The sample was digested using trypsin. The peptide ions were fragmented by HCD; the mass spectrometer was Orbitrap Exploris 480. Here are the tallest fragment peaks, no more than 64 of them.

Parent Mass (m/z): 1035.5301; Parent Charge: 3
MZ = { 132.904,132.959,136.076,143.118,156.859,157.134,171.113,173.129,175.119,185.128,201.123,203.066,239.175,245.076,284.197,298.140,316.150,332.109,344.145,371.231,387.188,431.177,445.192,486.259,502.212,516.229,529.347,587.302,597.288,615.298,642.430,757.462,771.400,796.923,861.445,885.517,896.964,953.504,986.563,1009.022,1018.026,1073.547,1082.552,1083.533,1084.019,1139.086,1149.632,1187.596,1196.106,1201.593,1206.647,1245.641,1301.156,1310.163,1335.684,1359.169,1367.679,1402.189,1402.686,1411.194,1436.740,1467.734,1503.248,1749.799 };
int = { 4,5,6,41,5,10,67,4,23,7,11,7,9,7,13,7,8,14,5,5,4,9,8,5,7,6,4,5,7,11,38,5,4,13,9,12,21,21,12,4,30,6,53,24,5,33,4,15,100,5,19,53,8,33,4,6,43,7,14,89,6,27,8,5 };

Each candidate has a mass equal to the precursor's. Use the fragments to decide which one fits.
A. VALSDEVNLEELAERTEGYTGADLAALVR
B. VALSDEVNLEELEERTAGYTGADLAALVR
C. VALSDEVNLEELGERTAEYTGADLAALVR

VALSDEVNLEELAERTEGYTGADLAALVR, listed as A.

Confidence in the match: almost certain
Ions assigned: 175.119 y1 | 529.347 y5 | 642.430 y6 | 757.462 y7 | 885.517 y9 | 986.563 y10 | 1149.632 y11 | 1206.647 y12 | 1335.684 y13 | 1436.740 y14 | 796.923 y15++ | 861.445 y16++ | 896.964 y17++ | 953.504 y18++ | 1018.026 y19++ | 1082.552 y20++ | 1139.086 y21++ | 1196.106 y22++ | 1245.641 y23++ | 1310.163 y24++ | 1367.679 y25++ | 1411.194 y26++ | 1467.734 y27++ | 1503.248 y28++ | 171.113 b2 | 284.197 b3 | 371.231 b4 | 486.259 b5 | 615.298 b6 | 1009.022 y19-H2O++ | 1073.547 y20-H2O++ | 1187.596 y22-NH3++ | 1301.156 y24-H2O++ | 1359.169 y25-NH3++ | 1402.189 y26-H2O++ | 1402.686 y26-NH3++ | 597.288 b6-H2O | 143.118 a2 | 587.302 a6 | 157.134 int(AL-CO) | 173.129 int(LS-CO) | 185.128 int(AL) | 201.123 int(LS) | 203.066 int(SD) | 245.076 int(DE) | 298.140 int(LSD-H2O) | 316.150 int(LSD) | 332.109 int(SDE) | 344.145 int(DEV) | 387.188 int(ALSD) | 431.177 int(SDEV) | 445.192 int(LSDE) | 136.076 imm Y